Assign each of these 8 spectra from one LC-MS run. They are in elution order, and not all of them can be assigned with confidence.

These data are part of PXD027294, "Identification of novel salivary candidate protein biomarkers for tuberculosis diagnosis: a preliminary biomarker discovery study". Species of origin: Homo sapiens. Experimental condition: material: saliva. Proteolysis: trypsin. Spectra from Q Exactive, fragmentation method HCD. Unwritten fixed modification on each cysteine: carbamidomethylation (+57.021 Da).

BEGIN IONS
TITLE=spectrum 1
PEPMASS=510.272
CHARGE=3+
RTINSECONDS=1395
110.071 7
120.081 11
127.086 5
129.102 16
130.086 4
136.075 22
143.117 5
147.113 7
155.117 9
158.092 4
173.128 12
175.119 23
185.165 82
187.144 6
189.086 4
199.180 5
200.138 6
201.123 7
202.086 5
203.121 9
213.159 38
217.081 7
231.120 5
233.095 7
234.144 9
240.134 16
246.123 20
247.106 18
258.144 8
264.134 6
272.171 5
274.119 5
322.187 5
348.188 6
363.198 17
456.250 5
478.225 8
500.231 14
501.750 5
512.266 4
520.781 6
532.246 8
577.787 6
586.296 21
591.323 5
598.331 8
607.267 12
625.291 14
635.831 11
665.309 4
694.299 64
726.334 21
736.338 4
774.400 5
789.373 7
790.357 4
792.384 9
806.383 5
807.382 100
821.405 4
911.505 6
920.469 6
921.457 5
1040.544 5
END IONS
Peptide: GSLVMEGQKHLNSK with an M+1 precursor (confidence 99%)
Calculated mass: 1526.7875 Da
Share of listed intensity explained: 17%
Precursor neutral mass: 1527.794 Da (M+1 peak)
Stretches of unproven order: G1-L3, G7-K9, H10-L11
Peak assignments:
- y1, 147.113
- y2, 234.144
- y3, 348.188
- y5, 598.331
- y8, 911.505
- y9, 1040.544
- y9++, 520.781
- y10++, 586.296
- y11++, 635.831
- b3, 258.144
- y1-H2O, 129.102
- y1-NH3, 130.086
- y9-NH3++, 512.266
- y10-NH3++, 577.787
- b3-H2O, 240.134
- imm(H), 110.071

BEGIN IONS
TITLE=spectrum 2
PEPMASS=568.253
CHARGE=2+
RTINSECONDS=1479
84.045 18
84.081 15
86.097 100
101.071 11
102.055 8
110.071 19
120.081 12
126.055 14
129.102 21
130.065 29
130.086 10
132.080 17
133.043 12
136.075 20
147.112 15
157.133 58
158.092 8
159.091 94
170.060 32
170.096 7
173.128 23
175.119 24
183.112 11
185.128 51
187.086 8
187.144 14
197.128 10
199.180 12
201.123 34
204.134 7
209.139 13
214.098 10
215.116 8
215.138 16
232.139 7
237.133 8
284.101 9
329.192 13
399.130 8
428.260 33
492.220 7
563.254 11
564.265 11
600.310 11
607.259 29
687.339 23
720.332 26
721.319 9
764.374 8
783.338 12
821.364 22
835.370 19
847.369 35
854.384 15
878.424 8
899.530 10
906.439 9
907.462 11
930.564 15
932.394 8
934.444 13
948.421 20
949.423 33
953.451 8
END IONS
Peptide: WNDISQCGR (confidence 98%)
Calculated mass: 1134.4876 Da
Share of listed intensity explained: 29%
Precursor neutral mass: 1134.491 Da
Stretches of unproven order: W1-N2, D3-I4, S5-C7
Peak assignments:
- y1, 175.119
- y2, 232.139
- y5, 607.259
- y7, 835.370
- y1-NH3, 158.092
- y2-NH3, 215.116
- y8-NH3, 932.394
- b2-NH3, 284.101
- b3-NH3, 399.130
- imm(Q-NH3), 84.045
- imm(L/I), 86.097
- imm(Q), 101.071
- imm(C(cam)), 133.043
- imm(W), 159.091

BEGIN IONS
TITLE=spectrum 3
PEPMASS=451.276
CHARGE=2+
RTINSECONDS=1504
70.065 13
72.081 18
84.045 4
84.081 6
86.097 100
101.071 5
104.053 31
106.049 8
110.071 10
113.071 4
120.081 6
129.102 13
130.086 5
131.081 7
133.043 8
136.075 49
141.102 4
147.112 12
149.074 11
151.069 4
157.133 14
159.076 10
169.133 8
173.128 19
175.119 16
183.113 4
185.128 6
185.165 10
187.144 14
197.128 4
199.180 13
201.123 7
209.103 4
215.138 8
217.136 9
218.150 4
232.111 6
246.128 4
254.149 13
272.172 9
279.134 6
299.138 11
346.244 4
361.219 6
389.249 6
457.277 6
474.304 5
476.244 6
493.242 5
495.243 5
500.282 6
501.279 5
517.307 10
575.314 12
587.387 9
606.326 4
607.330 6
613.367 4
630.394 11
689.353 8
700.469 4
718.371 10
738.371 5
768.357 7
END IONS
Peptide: ASLIQK[+43.0058]AK (confidence 85%)
Calculated mass: 900.5393 Da
Share of listed intensity explained: 34%
Precursor neutral mass: 900.537 Da
Stretches of unproven order: A1-S2
Peak assignments:
- y1, 147.112
- y2, 218.150
- y3, 389.249
- y4, 517.307
- y5, 630.394
- b2, 159.076
- y1-H2O, 129.102
- y1-NH3, 130.086
- y2-NH3, 201.123
- y4-NH3, 500.282
- y5-NH3, 613.367
- b3-H2O, 254.149
- a2, 131.081
- imm(Q-NH3), 84.045
- imm(K-NH3), 84.081
- imm(L/I), 86.097
- imm(Q), 101.071

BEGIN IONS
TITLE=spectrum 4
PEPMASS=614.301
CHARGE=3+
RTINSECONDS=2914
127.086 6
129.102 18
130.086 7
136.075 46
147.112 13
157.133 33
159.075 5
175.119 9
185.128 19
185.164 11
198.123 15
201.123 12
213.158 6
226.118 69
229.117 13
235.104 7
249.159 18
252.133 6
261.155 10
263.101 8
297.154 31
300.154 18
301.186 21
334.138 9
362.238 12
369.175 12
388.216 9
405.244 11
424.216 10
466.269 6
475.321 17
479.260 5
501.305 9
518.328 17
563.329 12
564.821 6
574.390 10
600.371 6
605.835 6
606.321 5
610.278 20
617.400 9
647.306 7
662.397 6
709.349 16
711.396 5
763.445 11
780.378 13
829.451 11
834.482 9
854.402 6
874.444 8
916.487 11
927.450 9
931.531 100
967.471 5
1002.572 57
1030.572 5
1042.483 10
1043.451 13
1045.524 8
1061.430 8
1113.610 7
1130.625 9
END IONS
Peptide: LYDLHGDCSYVLSK[+43.0058]K (confidence 40%)
Precursor neutral mass: 1839.881 Da
Peak assignments:
- y1, 147.112
- y3, 405.244
- y4, 518.328
- y5, 617.400
- b9, 1061.430
- y1-H2O, 129.102
- y1-NH3, 130.086
- y2-NH3, 301.186
- y3-NH3, 388.216
- y4-NH3, 501.305
- y5-NH3, 600.371
- a2, 249.159
- imm(Y), 136.075

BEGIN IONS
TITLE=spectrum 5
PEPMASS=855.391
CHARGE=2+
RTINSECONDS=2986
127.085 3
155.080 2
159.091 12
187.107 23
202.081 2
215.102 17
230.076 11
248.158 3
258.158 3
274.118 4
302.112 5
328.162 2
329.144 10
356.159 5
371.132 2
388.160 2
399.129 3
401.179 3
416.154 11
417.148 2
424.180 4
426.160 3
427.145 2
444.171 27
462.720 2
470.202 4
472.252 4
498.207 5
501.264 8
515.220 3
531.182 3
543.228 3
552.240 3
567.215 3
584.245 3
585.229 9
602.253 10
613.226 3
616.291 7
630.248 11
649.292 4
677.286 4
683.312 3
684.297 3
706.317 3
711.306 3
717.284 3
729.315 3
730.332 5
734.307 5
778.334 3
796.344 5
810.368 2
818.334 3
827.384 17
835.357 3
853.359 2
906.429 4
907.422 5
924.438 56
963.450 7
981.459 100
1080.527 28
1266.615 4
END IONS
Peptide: DVNDWVGPPNDN[-17.0265]GVTK (confidence 70%)
Precursor neutral mass: 1708.767 Da
Peak assignments:
- y2, 248.158
- y5, 501.264
- y6, 616.291
- y7, 730.332
- y8, 827.384
- y9, 924.438
- y9++, 462.720
- y10, 981.459
- y11, 1080.527
- y12, 1266.615
- b2, 215.102
- b3, 329.144
- b4, 444.171
- b5, 630.248
- b6, 729.315
- y9-H2O, 906.429
- y10-H2O, 963.450
- b4-H2O, 426.160
- b4-NH3, 427.145
- b5-NH3, 613.226
- b6-H2O, 711.306
- a2, 187.107
- a5, 602.253
- int. GP-CO, 127.085
- int. GP, 155.080
- int. ND-CO, 202.081
- int. ND, 230.076
- int. DW-CO, 274.118
- int. DW, 302.112
- int. DWV, 401.179
- int. NDW, 416.154
- int. PPND, 424.180
- int. VNDW, 515.220
- imm(W), 159.091

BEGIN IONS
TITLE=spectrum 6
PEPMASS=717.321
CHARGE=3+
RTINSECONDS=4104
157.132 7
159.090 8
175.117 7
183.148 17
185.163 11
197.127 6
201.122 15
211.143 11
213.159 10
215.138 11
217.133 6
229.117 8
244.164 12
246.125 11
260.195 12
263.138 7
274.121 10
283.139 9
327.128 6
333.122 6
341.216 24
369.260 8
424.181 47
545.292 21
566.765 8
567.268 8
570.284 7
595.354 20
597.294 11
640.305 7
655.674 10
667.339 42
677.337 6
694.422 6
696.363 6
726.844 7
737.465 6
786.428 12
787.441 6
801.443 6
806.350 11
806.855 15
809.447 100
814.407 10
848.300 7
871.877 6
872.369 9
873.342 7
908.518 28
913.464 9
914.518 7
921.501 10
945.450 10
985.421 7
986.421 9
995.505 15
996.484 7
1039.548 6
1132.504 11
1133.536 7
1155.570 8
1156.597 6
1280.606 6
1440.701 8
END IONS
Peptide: CIQGDNCFPIMFPPNDPK (confidence 90%)
Calculated mass: 2148.9431 Da
Share of listed intensity explained: 14%
Precursor neutral mass: 2148.941 Da
Stretches of unproven order: C1-I2, Q3-C7, F8-I10, P14-D16, P17-K18
Peak assignments:
- y2, 244.164
- y5, 570.284
- y6, 667.339
- y7, 814.407
- y8, 945.450
- b2, 274.121
- b7, 848.300
- a2, 246.125

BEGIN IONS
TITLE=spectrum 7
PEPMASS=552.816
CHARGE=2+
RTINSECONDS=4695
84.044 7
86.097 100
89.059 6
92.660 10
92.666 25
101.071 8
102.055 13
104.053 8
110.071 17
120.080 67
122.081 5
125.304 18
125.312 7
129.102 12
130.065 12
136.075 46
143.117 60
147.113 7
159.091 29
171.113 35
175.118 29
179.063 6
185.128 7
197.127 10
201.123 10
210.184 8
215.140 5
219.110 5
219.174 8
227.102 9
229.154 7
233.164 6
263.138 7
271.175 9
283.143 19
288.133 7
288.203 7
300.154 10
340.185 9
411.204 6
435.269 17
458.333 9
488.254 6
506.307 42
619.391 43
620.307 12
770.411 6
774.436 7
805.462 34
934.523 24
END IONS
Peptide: TLYKYFLR with an M+1 precursor (confidence 95%)
Calculated mass: 1102.6175 Da
Share of listed intensity explained: 38%
Precursor neutral mass: 1103.617 Da (M+1 peak)
Stretches of unproven order: T1-L2, Y3-K4
Peak assignments:
- y1, 175.118
- y2, 288.203
- y3, 435.269
- b2, 215.140
- b4, 506.307
- y2-NH3, 271.175
- b2-H2O, 197.127
- imm(L/I), 86.097
- imm(F), 120.080
- imm(Y), 136.075

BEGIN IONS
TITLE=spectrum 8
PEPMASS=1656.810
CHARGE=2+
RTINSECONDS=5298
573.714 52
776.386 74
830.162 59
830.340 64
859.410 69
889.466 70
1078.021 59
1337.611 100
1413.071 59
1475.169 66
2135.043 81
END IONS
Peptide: ATGEDENILFSPLSIALAMGMMELGAQGSTQK with an M+2 precursor (confidence 60%)
Precursor neutral mass: 3311.605 Da (M+2 peak)
Peak assignments:
- y8, 776.386
- y9, 889.466
- y13, 1337.611
- b8, 830.340